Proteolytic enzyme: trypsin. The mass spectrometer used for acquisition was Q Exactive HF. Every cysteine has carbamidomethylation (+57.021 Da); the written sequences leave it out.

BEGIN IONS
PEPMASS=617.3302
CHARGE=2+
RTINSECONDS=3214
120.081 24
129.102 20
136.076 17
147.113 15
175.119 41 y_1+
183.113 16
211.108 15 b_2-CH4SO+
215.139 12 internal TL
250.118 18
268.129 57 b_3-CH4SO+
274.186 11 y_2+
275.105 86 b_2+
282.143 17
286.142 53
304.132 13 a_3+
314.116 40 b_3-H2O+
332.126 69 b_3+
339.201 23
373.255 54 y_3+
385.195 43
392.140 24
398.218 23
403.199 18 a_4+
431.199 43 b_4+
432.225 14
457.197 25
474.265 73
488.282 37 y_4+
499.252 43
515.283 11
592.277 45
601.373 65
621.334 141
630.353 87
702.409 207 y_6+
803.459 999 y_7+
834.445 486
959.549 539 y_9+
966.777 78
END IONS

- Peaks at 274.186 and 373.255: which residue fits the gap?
  The two peaks differ by 99.069; this matches valine (V), residue mass 99.068.

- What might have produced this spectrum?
  [Formyl]-VM[Oxidation]GVTTLDVVR (good, 85%)

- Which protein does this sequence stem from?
  Malate dehydrogenase, mitochondrial (Q42686), residues 203 to 213; number of other genes with the same peptide: 1.

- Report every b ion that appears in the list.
  b2, b3 and b4.

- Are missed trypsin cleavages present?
  No site was missed.

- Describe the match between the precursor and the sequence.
  The m/z should be 617.3290 in theory, so the error is +1.9 ppm.